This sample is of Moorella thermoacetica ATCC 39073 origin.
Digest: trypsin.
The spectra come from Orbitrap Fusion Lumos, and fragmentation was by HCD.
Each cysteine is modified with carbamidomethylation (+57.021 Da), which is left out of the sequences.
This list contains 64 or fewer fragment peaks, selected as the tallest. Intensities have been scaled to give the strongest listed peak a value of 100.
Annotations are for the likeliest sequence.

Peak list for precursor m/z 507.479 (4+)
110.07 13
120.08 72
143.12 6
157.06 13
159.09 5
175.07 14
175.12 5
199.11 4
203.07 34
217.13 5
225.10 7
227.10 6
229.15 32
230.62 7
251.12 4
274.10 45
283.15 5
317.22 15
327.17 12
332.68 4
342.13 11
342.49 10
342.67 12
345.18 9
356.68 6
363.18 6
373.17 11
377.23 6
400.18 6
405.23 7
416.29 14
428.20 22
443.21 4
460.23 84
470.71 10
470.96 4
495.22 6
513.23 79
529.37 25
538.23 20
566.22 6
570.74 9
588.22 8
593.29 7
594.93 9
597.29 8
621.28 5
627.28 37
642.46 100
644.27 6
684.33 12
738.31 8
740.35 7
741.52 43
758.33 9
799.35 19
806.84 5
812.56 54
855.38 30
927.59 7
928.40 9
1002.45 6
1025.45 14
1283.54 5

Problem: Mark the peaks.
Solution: y1 175.12, y3 363.18, y4 460.23, y4(2+) 230.62, y5 597.29, y6 684.33, y6(2+) 342.67, y7 799.35, y7(2+) 400.18, y8 928.40, y9 1025.45, y9(2+) 513.23, y9(3+) 342.49, y10(2+) 570.74, y11(2+) 644.27, y13(2+) 738.31, y14(2+) 806.84, y14(3+) 538.23, y16(3+) 594.93, y17(3+) 627.28, y17(4+) 470.71, b7 740.35, b9 1002.45, y4-NH3 443.21, a2 217.13, internal-PE-CO 199.11, internal-SH 225.10, internal-PE 227.10, internal-DPE 342.13, internal-PGLH 405.23, internal-PEDSH 566.22, internal-PGLHGM 593.29, imm. H 110.07, imm. F 120.08, y17(4+) M+1 470.96

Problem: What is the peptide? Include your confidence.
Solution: {"FPGLHGMFDPEDSHPGMR": 0.99}
Likely also present: SDAVLLVGLK, 2+, precursor 507.81. Ions: b2 203.07, b3 274.10, y3 317.22, b4 373.17, y4 416.29, y5 529.37, y6 642.46, y7 741.52, y8 812.56, y9 927.59